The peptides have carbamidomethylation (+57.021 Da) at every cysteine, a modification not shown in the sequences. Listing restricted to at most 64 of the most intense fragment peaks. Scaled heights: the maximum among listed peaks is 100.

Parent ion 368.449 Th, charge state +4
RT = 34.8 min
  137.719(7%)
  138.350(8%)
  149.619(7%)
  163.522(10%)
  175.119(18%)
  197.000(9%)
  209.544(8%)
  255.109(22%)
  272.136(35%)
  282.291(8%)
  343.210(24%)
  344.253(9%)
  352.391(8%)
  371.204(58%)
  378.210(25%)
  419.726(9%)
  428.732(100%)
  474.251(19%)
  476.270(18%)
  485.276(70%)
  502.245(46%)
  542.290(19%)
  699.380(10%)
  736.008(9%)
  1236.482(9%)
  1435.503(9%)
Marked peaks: 175.119 [y1+], 255.109 [b2-NH3+], 272.136 [b2+], 343.210 [a3+], 371.204 [b3+], 378.210 [y6++], 419.726 [y7-H2O++], 428.732 [y7++], 474.251 [a4+], 476.270 [y8-H2O++], 485.276 [y8++], 502.245 [b4+], 542.290 [y4+]
Matches:
1. DRVMLTGRHMVR (firm, 99%)
Mods: none
Elemental formula: C60H107N23O16S2
Calculated mass: 1469.7708 Da
Intensity explained: 81%
Protein's organism: Trichoplusia ni
Order not fixed by the main ion series: D1-R2, G7-R8, H9-V11

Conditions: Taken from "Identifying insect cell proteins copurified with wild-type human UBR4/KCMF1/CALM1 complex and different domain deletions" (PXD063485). The analysed material came from Trichoplusia ni. Enzyme used for proteolysis: Asp-N. Recorded with HCD fragmentation (instrument: Orbitrap Exploris 480).